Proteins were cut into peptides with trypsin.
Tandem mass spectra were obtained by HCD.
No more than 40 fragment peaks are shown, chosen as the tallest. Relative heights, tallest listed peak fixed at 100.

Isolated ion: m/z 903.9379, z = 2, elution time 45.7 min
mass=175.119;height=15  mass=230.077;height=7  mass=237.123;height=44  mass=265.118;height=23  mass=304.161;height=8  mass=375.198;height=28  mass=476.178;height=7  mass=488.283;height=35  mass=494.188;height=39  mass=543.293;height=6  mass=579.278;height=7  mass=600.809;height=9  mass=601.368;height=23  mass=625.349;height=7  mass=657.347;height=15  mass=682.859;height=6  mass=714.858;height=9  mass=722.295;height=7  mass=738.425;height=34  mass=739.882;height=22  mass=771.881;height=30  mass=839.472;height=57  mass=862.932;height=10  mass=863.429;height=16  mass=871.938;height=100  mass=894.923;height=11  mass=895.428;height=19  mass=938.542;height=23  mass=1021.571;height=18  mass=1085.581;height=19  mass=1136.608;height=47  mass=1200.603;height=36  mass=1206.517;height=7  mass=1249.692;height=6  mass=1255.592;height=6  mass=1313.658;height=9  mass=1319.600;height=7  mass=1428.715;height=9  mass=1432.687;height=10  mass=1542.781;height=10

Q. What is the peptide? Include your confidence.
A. TYNDIDM[+15.9949]VTHLLAER
ID confidence: 0.99

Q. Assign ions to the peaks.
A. 175.119: y1, 304.161: y2, 375.198: y3, 488.283: y4, 601.368: y5, 738.425: y6, 839.472: y7, 938.542: y8, 1085.581: y9, 543.293: y9 2+, 1200.603: y10, 600.809: y10 2+, 657.347: y11 2+, 1428.715: y12, 714.858: y12 2+, 771.881: y13 2+, 265.118: b2, 494.188: b4, 722.295: b6, 1206.517: b10, 1319.600: b11, 1432.687: b12, 1021.571: y9-CH4SO, 1136.608: y10-CH4SO, 1249.692: y11-CH4SO, 625.349: y11-CH4SO 2+, 682.859: y12-CH4SO 2+, 739.882: y13-CH4SO 2+, 476.178: b4-H2O, 1255.592: b11-CH4SO, 237.123: a2, 871.938: parent-CH4SO 2+, 895.428: parent-NH3 2+, 230.077: int. ND